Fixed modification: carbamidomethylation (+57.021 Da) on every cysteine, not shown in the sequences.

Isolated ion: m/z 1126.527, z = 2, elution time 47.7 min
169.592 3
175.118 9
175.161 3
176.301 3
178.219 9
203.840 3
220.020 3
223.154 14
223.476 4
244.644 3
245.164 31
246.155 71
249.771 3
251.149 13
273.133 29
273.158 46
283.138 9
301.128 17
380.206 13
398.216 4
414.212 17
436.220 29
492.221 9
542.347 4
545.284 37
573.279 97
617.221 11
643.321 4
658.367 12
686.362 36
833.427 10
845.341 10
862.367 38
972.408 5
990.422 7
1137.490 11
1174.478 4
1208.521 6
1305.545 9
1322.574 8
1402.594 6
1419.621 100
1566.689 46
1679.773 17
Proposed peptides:
1. (+26.02)-VFYHLFPNAFQPGSEMDAR | 90%
Monoisotopic mass: 2251.0521 Da | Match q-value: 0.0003 | Protein: Peptidase family M1, membrane alanine aminopeptidase (Fjoh_1191, A5FKP8) | Species: Flavobacterium johnsoniae | Neutral mass: 2251.039 Da
Identified fragments: y13 (1419.621), b4 (573.279), y2 (246.155), b2 (273.158), y14 (1566.689), y8 (862.367), a4 (545.284), b5 (686.362), a2 (245.164), YH-CO internal (273.133), b3 (436.220), YHL internal (414.212), y15 (1679.773), YH internal (301.128), HL-CO internal (223.154), HL internal (251.149), a5 (658.367), y10 (1137.490), PGSEMD internal (617.221), b6 (833.427), y8-NH3 (845.341), y1 (175.118), y12-NH3 (1305.545), PNA internal (283.138), y4 (492.221), y12 (1322.574), y9 (990.422), y13-NH3 (1402.594), y11 (1208.521), y9-H2O (972.408), HLF internal (398.216)

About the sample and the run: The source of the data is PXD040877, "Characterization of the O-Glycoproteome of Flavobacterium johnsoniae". Species of origin: Flavobacterium johnsoniae UW101. Digestion was done with trypsin. Instrument of acquisition: Orbitrap Fusion Lumos.